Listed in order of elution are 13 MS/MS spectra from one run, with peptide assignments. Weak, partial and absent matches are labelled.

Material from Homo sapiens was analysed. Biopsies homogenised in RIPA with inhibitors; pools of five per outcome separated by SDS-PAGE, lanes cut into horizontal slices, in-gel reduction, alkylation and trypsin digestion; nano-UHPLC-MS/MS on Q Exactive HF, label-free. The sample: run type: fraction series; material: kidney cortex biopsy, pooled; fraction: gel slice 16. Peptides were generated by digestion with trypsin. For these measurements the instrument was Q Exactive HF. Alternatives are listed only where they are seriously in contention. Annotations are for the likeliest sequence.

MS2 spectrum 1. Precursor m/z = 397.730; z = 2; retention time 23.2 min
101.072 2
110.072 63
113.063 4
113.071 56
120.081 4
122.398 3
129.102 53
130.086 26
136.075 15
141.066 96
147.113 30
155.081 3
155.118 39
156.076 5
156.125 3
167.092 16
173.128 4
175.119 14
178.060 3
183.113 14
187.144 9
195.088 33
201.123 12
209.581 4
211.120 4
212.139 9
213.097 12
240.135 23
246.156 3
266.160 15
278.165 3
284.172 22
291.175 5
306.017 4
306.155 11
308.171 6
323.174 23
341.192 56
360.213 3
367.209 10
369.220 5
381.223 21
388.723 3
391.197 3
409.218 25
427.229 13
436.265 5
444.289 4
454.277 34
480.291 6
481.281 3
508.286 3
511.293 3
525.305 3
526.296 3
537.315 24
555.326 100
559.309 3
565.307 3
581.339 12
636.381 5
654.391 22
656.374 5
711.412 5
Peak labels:
110.07,H immonium
113.07,a2
129.10,y1-H2O
130.09,y1-NH3
141.07,b2
147.11,y1
167.09,internal-GH-CO
173.13,internal-VT-CO
183.11,internal-VT-H2O
195.09,internal-GH
201.12,internal-VT
212.14,a3
240.14,b3
266.16,y2-H2O
278.17,y5^2
284.17,y2
308.17,internal-LGH
323.17,b4-H2O
341.19,y3
388.72,prec-H2O^2
409.22,internal-TLGH
436.27,y4-H2O
454.28,y4
511.29,b6
537.32,y5-H2O
555.33,y5
636.38,y6-H2O
654.39,y6
711.41,y7
Peptide candidates:
1) (+26)-GGVTLGHK 85%
Calculated monoisotopic mass: 793.4446 Da
Bond coverage: 7 of 7
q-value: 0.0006
Source protein: Sorbitol dehydrogenase (SORD, Q00796)
Residues: 168-175
Neutral mass: 793.445 Da

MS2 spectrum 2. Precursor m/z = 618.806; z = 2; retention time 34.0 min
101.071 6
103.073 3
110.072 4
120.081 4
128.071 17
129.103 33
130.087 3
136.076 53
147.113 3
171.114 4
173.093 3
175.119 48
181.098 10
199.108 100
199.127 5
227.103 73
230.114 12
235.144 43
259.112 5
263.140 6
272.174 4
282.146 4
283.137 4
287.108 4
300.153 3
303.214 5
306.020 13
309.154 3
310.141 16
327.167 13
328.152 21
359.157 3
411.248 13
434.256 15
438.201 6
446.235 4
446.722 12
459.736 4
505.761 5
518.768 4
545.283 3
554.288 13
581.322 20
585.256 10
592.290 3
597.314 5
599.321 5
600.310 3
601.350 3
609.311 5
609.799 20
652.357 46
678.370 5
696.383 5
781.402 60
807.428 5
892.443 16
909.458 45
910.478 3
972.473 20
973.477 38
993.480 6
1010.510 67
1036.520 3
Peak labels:
101.07,Q immonium
120.08,F immonium
128.07,a1
173.09,internal-AT
175.12,y1
199.11,a2
227.10,b2
230.11,internal-TQ
300.15,a3
303.21,y2
310.14,b3-H2O
328.15,b3
359.16,internal-TQE
434.26,y3
438.20,b4-H2O
446.24,y7-H2O^2
446.72,y7-NH3^2
505.76,y8^2
581.32,y4
585.26,b5
609.80,prec-H2O^2
652.36,y5
781.40,y6
892.44,y7-NH3
909.46,y7
993.48,y8-NH3
1010.51,y8
Peptide candidates:
1) (+26)-EATQEAFMKR 50%
Neutral mass: 1235.597 Da

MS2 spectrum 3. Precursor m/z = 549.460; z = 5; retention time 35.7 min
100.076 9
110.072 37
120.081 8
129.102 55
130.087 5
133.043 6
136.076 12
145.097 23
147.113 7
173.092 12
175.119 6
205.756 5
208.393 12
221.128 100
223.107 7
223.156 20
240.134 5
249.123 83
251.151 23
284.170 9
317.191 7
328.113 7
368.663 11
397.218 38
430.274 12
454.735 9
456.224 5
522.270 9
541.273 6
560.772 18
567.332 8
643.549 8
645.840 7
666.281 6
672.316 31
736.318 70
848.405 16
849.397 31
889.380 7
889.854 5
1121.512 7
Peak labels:
110.07,H immonium
133.04,C(cam) immonium
145.10,a2
173.09,b2
175.12,y1
284.17,y5^2
317.19,y3
328.11,internal-PDD
397.22,y7^2
430.27,y4
454.74,y8^2
560.77,y10^2
567.33,y5
1121.51,y19^2
Peptide candidates:
1) ATAEKVNQDMC(cam)M(ox)KVPDDPEHLAAR picked at isotope +1 45%
2) ATAEKVNQDM(ox)C(cam)MKVPDDPEHLAAR picked at isotope +1 40%
These differ only in where the modification sits.
Source protein: Lambda-crystallin homolog (CRYL1, Q9Y2S2)
Residues: 275-298
Neutral mass: 2742.264 Da (M+1 peak)

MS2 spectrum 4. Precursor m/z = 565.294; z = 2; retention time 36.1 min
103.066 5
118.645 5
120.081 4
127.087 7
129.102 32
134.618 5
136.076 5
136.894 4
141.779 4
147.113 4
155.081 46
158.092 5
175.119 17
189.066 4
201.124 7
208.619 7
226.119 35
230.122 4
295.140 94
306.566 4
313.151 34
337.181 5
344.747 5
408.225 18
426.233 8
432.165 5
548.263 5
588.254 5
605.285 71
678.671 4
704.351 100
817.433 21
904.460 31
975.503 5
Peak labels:
127.09,a2
155.08,b2
158.09,y1-NH3
175.12,y1
201.12,internal-SI
226.12,b3
295.14,b4-H2O
313.15,b4
408.23,b5-H2O
426.23,b5
432.17,y3-NH3
548.26,y4
588.25,y5-NH3
605.29,y5
704.35,y6
817.43,y7
904.46,y8
975.50,y9
Peptide candidates:
1) (+26)-AGASIVGVNC(cam)R 90%
Calculated monoisotopic mass: 1128.5710 Da
Bond coverage: 7 of 10
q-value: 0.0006
Source protein: S-methylmethionine--homocysteine S-methyltransferase BHMT2 (BHMT2, Q9H2M3)
Residues: 199-209
Neutral mass: 1128.573 Da

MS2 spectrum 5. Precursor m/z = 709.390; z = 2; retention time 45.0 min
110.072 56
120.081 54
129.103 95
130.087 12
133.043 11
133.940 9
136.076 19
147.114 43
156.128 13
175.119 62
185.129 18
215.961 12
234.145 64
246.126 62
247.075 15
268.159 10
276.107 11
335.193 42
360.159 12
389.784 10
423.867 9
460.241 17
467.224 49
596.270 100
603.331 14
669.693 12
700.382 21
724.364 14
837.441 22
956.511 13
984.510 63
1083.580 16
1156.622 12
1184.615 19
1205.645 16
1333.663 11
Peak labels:
120.08,F immonium
129.10,y1-H2O
130.09,y1-NH3
147.11,y1
185.13,a2
234.15,y2
335.19,y3
603.33,y10^2
700.38,prec-H2O^2
724.36,b6
837.44,b7
984.51,b8
1083.58,b9
1184.62,b10
1205.65,y10
Peptide candidates:
1) (ac)-AVPREELFVTSK 80%
Neutral mass: 1416.765 Da

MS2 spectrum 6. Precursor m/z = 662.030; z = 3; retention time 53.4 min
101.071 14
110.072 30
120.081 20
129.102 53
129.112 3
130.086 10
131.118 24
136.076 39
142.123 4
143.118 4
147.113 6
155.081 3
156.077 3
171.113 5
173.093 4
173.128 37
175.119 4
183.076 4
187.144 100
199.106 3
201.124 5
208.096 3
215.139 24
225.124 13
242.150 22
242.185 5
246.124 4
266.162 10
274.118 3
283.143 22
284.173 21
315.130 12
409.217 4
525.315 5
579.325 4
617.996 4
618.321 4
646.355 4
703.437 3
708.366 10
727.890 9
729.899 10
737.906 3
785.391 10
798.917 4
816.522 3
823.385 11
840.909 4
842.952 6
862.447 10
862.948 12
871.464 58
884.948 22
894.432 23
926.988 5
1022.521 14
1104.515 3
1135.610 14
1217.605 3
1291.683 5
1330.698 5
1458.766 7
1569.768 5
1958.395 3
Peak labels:
101.07,Q immonium
110.07,H immonium
129.10,y1-H2O
129.11,R immonium
130.09,y1-NH3
136.08,Y immonium
147.11,y1
225.12,b2-NH3
242.15,b2
266.16,y2-H2O
284.17,y2
525.32,y4
729.90,y12^2
842.95,y14^2
862.45,y15-H2O^2
862.95,y15-NH3^2
871.46,y15^2
926.99,y16-NH3^2
1458.77,b13
Peptide candidates:
1) LQGPETARELYSILQHK picked at isotope +1 90%
Elemental formula: C88H143N25O27
Calculated monoisotopic mass: 1982.0585 Da
Bond coverage: 6 of 16
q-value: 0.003
Source protein: Glycerol-3-phosphate dehydrogenase [NAD(+)], cytoplasmic (GPD1, P21695)
Residues: 297-313
Neutral mass: 1983.068 Da (M+1 peak)

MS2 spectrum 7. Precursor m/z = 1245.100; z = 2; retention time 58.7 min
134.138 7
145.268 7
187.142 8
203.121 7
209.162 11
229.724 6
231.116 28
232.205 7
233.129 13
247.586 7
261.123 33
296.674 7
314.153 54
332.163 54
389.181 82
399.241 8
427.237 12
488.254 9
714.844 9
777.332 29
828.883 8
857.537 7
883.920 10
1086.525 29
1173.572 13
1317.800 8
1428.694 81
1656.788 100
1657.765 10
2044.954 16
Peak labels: nothing assigned
Peptide candidates: unidentified
Neutral mass: 2488.185 Da

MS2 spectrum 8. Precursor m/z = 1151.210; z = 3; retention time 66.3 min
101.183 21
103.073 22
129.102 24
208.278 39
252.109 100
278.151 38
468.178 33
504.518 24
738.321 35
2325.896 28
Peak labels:
129.10,y1-H2O
252.11,b2
278.15,y2
468.18,b4
738.32,b8
Peptide candidates:
1) NHSEGGGVIVNNTESILMSYDHVELTFNDMK picked at isotope +1 50%
Neutral mass: 3450.608 Da (M+1 peak)

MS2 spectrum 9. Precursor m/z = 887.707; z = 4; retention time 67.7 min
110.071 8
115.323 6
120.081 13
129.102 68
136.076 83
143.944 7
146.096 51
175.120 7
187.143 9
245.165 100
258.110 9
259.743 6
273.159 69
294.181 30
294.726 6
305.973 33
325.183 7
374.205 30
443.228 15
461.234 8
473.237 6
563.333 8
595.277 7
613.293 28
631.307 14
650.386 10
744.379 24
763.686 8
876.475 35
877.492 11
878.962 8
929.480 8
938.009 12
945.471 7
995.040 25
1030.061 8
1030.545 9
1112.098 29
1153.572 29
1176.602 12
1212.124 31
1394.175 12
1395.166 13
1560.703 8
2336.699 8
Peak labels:
110.07,H immonium
120.08,F immonium
129.10,y1-H2O
136.08,Y immonium
245.17,a2
258.11,internal-AAD
273.16,b2
294.18,y2
374.21,b3
443.23,b4-H2O
461.23,b4
631.31,b6-H2O
650.39,y5
744.38,b7-H2O
876.48,y7
929.48,y25^3
938.01,y16^2
945.47,b10-H2O
1030.06,y18^2
1560.70,b15
Peptide candidates:
1) (+26)-VFTSSTISGGYAEYALAADHTVYKLPEKLDFK 40%
Neutral mass: 3546.799 Da

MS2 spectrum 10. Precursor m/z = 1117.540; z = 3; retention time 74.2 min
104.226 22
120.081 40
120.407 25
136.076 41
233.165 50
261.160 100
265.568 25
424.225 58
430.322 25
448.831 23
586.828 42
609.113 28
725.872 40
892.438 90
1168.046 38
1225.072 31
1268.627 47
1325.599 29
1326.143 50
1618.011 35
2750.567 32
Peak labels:
120.08,F immonium
136.08,Y immonium
233.17,a2
261.16,b2
424.23,b3
586.83,y10^2
725.87,y12^2
892.44,y15^2
1168.05,y20^2
1325.60,y23^2
Peptide candidates:
1) IFYYIDSLSYSVDAFDYDLQTGQISNRR picked at isotope +1 90%
Elemental formula: C152H221N37O49
Calculated monoisotopic mass: 3348.5939 Da
Bond coverage: 7 of 27
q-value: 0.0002
Source protein: Regucalcin (RGN, Q15493)
Residues: 164-191
Neutral mass: 3349.598 Da (M+1 peak)

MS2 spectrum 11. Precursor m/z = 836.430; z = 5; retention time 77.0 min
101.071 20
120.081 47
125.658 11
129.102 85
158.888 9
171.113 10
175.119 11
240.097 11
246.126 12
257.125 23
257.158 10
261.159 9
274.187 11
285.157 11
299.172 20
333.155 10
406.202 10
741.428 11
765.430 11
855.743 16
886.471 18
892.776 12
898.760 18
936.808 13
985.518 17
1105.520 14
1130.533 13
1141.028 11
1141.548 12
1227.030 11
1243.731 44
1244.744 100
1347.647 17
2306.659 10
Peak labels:
101.07,Q immonium
120.08,F immonium
175.12,y1
257.16,y2-NH3
261.16,b2
274.19,y2
285.16,internal-GVQ
299.17,internal-VQA
765.43,y6
855.74,y21^3
886.47,b8
985.52,b9
1105.52,y17^2
1141.03,y18^2
Peptide candidates:
1) FLKPPSSEVLC(cam)ILGAGVQAYSHYEIFTEQFSFKEVR picked at isotope +1 60%
2) FLKPPSSEVLC(cam)ILGAGVQ(deam)AYSHYEIFTEQFSFKEVR 25%
3) FLKPPSSEVLC(cam)ILGAGVQAYSHYEIFTEQ(deam)FSFKEVR 5%
The extra dalton could be deamidation or an isotope peak.
Source protein: Ketimine reductase mu-crystallin (CRYM, Q14894)
Residues: 130-165
Neutral mass: 4177.114 Da (M+1 peak)

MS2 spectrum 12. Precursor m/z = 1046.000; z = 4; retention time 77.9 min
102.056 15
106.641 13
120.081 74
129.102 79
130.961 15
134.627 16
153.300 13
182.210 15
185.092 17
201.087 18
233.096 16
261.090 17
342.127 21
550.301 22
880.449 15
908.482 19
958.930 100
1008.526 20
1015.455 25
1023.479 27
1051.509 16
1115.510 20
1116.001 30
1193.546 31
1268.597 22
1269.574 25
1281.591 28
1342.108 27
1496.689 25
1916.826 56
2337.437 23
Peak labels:
102.06,E immonium
120.08,F immonium
129.10,y1-H2O
185.09,internal-PS
201.09,internal-AE
233.10,internal-ME-CO
261.09,internal-ME
342.13,internal-PDE
550.30,y5
908.48,y8
958.93,y16^2
1008.53,b9
1015.46,y17^2
1023.48,y9
1115.51,y19^2
1193.55,y21^2
1268.60,b11
1281.59,y11
1496.69,b13
1916.83,y16
Peptide candidates:
1) VKGYDNLFAMEIDPSLGVAELPDEFFEEDNMLSMGKK picked at isotope +2 90%
Elemental formula: C186H284N42O61S3
Calculated monoisotopic mass: 4177.9574 Da
Bond coverage: 11 of 36
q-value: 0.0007
Source protein: ATPase GET3 (GET3, O43681)
Residues: 94-130
Neutral mass: 4179.971 Da (M+2 peak)

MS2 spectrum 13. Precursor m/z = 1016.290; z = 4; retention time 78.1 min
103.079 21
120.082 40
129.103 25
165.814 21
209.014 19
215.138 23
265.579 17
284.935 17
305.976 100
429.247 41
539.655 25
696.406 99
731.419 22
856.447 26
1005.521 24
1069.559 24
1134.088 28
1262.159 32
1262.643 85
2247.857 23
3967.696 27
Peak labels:
120.08,F immonium
129.10,y1-H2O
215.14,internal-TL
429.25,b4
696.41,y7
856.45,y8
1069.56,y20^2
1134.09,y21^2
1262.64,y24^2
Peptide candidates:
1) SVNKTDSQTLLTTFGSLEQ(deam)LIAASREDLALC(cam)PGLGPQK picked at isotope +2 35%
2) SVNKTDSQTLLTTFGSLEQLIAASREDLALC(cam)PGLGPQK picked at isotope +3 20%
The extra dalton could be deamidation or an isotope peak.
Neutral mass: 4061.131 Da (M+2 peak)